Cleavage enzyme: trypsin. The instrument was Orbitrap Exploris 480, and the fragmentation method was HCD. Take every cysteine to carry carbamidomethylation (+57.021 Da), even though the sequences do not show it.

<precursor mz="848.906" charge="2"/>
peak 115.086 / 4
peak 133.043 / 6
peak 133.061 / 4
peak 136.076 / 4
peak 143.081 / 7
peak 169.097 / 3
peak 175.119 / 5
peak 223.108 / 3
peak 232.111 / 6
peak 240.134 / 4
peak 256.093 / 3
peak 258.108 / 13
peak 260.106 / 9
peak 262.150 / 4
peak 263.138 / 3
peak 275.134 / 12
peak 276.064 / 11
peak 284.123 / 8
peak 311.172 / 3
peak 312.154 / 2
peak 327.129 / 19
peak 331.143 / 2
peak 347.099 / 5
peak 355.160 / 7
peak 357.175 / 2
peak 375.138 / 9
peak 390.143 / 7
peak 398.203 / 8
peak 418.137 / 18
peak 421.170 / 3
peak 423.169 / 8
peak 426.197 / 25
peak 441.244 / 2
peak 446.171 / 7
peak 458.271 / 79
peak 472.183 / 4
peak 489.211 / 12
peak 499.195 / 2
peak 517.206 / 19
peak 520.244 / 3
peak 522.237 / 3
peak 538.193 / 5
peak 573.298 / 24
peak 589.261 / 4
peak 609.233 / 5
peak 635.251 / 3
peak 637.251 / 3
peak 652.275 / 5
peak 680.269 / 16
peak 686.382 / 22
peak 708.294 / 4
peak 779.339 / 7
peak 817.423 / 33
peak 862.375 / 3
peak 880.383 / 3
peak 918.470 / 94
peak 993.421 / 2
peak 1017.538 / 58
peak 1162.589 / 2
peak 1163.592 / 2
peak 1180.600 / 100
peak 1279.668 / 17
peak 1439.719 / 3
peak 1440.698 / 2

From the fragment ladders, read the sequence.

For the precursor at m/z 848.906 in charge state 2+, the neutral mass is 1695.797 Da.

y series read C-terminus first; origin at water plus a proton (19.018):
y1 175.119: +156.101 = R
y2 262.150: +87.031 = S
y4 458.271: +196.121 = maybe P + V; order not shown
y5 573.298: +115.027 = D
y6 686.382: +113.084 = L/I
y7 817.423: +131.041 = M
y8 918.470: +101.047 = T
y9 1017.538: +99.068 = V
y10 1180.600: +163.062 = Y
y11 1279.668: +99.068 = V
Last y ion to MH+: 417.14 = a gap (residues unknown)

From a start of one proton (1.007), the b ions read from the N-terminal end:
b2 143.081: +142.074 = tentatively A + A
b3 258.108: +115.027 = D
b4 418.137: +160.029 = C(+57.02)
b5 517.206: +99.069 = V
b6 680.269: +163.063 = Y
b7 779.339: +99.070 = V
b8 880.383: +101.044 = T

Partial sequence: (142.074 Da)DCVYVTMLD(196.121 Da)SR. Read L as L or I.

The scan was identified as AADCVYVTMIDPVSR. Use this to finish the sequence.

The gap of 142.074 is AA, calculated 142.074.
The gap of 196.121 is PV, calculated 196.121.
The whole peptide comes to 1695.796 Da, against 1695.797 measured.

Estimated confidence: 99%
Assigned peaks:
1180.600: y10+
918.470: y8+
458.271: y4+
1017.538: y9+
817.423: y7+
573.298: y5+
686.382: y6+
517.206: b5+
418.137: b4+
1279.668: y11+
680.269: b6+
258.108: b3+
489.211: a5+
276.064: internal DC
260.106: internal CV
423.169: internal CVY
143.081: b2+
446.171: internal ADCV
390.143: a4+
779.339: b7+
133.043: imm(C(cam))
232.111: internal CV-CO
175.119: y1+
347.099: internal ADC
538.193: internal DCVY
652.275: a6+
262.150: y2+
115.086: a2+
136.076: imm(Y)
862.375: b8-H2O+
263.138: internal VY
880.383: b8+
522.237: internal CVYV
993.421: b9-H2O+
441.244: y4-NH3+
1163.592: y10-H2O+ isotope
312.154: internal DPV
499.195: b5-H2O+
1162.589: y10-H2O+